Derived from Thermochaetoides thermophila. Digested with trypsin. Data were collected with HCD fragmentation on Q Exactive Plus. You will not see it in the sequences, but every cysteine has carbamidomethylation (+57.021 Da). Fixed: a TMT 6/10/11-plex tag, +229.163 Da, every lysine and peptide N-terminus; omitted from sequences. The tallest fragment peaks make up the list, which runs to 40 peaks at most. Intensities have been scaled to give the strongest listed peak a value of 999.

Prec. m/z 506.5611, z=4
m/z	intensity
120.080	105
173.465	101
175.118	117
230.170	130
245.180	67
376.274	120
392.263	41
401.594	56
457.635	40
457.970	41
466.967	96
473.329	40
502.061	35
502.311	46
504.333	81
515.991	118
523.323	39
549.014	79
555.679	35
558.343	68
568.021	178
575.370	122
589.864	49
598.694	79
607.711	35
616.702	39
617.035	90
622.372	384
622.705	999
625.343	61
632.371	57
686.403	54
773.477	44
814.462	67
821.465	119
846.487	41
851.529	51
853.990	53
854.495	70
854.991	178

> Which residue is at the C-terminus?
Arginine, R.

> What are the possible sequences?
1. EKEKPVFVGFR (prob. 0.99)

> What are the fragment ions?
175.118 y1, 625.343 y5, 821.465 y7, 589.864 y8++, 555.679 y10+++, 401.594 b4+++, 466.967 b6+++, 773.477 b7++, 515.991 b7+++, 549.014 b8+++, 851.529 b9++, 568.021 b9+++, 502.061 parent-H2O++++, 120.080 imm(F), 230.170 whole tag, 502.311 parent-H2O++++ isotope

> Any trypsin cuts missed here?
The count is 1, after K2.

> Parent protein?
Calcofluor white hypersensitive protein (CTHT_0020100, G0S388, Chaetomium thermophilum), residues 254 to 264.

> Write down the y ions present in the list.
y1, y5, y7, y8 and y10.